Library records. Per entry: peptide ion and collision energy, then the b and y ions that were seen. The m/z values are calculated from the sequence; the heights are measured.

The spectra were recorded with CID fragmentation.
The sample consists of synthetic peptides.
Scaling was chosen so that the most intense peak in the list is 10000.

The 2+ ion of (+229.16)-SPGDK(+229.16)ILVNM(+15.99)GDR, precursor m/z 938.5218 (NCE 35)
317.2022: 1600 b1
347.1674: 100 y3
471.2765: 200 b3
494.2028: 200 y4
585.3683: 800 b7²⁺
586.3034: 10000 b4
608.2457: 900 y5
634.9026: 400 b8²⁺
645.8737: 6802 y9²⁺
691.9240: 100 b9²⁺
703.3871: 200 y10²⁺
707.3141: 500 y6
765.4417: 400 b10²⁺
780.4243: 7002 y12²⁺
793.9525: 100 b11²⁺
820.3982: 1000 y7
851.4659: 1500 b12²⁺
943.5613: 300 b5
1056.6454: 1100 b6
1169.7294: 1000 b7
1268.7979: 2000 b8
1290.7401: 7202 y9
1382.8408: 700 b9
1462.7886: 200 y11
1529.8762: 100 b10
1559.8413: 2500 y12
1701.9246: 5400 b12

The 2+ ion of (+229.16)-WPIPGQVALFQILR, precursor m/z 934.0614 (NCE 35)
401.2871: 200 y3
416.2495: 4600 b1
513.3023: 800 b2
529.3456: 400 y4
621.3719: 900 y11²⁺
626.3864: 2700 b3
676.4141: 400 y5
726.4403: 100 y13²⁺
789.4981: 700 y6
860.5353: 2500 y7
908.5192: 600 b6
959.6036: 500 y8
1007.5876: 1700 b7
1078.6246: 400 b8
1087.6622: 100 y9
1144.6837: 400 y10
1191.7087: 400 b9
1241.7365: 6099 y11
1338.7771: 400 b10
1354.8206: 200 y12
1451.8733: 10000 y13
1466.8357: 200 b11
1579.9198: 100 b12
1693.0039: 400 b13

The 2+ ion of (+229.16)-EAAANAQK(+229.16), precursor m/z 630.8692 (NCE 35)
359.2128: 7500 b1
376.2757: 6802 y1
416.2479: 400 y6²⁺
430.2499: 6401 b2
501.2870: 7402 b3
504.3343: 4399 y2
572.3242: 6499 b4
575.3714: 5601 y3
686.3671: 4700 b5
689.4144: 7100 y4
757.4042: 5498 b6
760.4515: 7300 y5
831.4886: 6099 y6
885.4628: 5200 b7
902.5257: 10000 y7

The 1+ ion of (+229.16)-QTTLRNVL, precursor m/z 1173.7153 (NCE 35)
358.2288: 1719 b1
459.2765: 2031 b2
501.3144: 1094 y4
560.3242: 4844 b3
614.3984: 2031 y5
673.4082: 6094 b4
715.4461: 2344 y6
816.4938: 1875 y7
829.5093: 10000 b5
943.5522: 8750 b6
1042.6206: 9531 b7

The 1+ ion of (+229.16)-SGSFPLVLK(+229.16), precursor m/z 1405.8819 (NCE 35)
461.2557: 1000 b3
489.3598: 1500 y2
588.4282: 1500 y3
608.3242: 3301 b4
701.5123: 100 y4
705.3769: 900 b5
798.5651: 9102 y5
818.4610: 5601 b6
917.5294: 10000 b7
945.6335: 1899 y6
1030.6134: 8398 b8
1032.6655: 1000 y7
1089.6869: 3000 y8

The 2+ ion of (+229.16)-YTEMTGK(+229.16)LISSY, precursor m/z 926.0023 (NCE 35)
393.2336: 1000 b1
494.2812: 500 b2
623.3238: 1899 b3
635.3493: 5200 b7²⁺
691.8914: 8701 b8²⁺
748.4333: 10000 b9²⁺
754.3643: 1200 b4
791.9494: 5000 b10²⁺
835.4654: 2200 b11²⁺
855.4120: 800 b5
939.5712: 300 y6
996.5927: 1200 y7
1097.6404: 1300 y8
1228.6809: 1700 y9
1269.6913: 400 b7
1357.7235: 600 y10
1382.7754: 200 b8
1458.7711: 1400 y11
1495.8595: 100 b9

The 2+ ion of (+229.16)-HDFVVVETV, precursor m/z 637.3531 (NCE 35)
219.1339: 500 y2
348.1765: 500 y3
364.7001: 300 b4²⁺
414.2343: 2000 b5²⁺
447.2449: 400 y4
463.7685: 2100 b6²⁺
482.2561: 200 b2
528.2898: 5400 b7²⁺
546.3134: 300 y5
578.8137: 10000 b8²⁺
728.3929: 1300 b4
827.4613: 3401 b5
926.5297: 3101 b6
1055.5723: 1500 b7